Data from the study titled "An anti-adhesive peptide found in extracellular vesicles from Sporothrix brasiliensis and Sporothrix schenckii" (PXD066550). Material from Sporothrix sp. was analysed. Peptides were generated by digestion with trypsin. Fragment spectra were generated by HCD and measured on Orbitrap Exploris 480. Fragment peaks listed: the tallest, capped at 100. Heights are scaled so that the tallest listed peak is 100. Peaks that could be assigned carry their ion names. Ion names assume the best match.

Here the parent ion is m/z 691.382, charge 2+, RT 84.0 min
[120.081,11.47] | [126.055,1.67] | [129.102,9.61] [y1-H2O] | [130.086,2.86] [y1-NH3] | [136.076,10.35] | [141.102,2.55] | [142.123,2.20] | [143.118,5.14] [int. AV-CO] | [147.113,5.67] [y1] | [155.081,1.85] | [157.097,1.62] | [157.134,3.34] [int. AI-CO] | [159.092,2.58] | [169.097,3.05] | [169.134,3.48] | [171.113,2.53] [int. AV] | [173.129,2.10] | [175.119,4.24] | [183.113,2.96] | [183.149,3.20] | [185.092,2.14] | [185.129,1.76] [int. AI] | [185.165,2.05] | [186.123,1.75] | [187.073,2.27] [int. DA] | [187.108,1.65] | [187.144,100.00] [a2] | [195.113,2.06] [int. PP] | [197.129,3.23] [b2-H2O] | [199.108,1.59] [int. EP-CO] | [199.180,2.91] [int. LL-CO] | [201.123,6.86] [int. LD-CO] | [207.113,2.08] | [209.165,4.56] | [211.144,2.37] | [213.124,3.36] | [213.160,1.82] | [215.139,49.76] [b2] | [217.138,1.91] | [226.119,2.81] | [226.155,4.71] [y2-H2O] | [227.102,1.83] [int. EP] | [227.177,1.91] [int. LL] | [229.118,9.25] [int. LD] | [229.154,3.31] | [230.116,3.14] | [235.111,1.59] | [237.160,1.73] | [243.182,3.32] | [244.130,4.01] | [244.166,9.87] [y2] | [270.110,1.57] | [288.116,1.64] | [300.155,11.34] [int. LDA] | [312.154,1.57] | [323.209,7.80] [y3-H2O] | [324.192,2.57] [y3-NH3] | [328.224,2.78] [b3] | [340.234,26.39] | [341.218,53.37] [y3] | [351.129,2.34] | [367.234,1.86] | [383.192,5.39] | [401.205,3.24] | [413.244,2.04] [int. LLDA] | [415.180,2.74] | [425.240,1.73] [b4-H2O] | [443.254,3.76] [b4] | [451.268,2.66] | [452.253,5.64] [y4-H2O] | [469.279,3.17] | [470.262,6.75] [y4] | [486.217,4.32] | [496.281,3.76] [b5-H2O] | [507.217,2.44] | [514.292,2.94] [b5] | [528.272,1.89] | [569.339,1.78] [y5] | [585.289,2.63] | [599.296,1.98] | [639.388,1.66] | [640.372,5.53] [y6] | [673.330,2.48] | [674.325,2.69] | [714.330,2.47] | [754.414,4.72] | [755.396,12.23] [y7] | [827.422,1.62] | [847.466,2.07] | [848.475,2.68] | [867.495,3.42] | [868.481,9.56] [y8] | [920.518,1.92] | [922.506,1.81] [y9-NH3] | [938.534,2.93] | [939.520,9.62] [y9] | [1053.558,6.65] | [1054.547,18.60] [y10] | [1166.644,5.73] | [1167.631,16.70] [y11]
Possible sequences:
1. TLLDAIDAVEPPK [confident]
Modified residues: none | Calculated monoisotopic mass: 1380.7500 Da | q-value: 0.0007 | Order taken from the database: T1-L2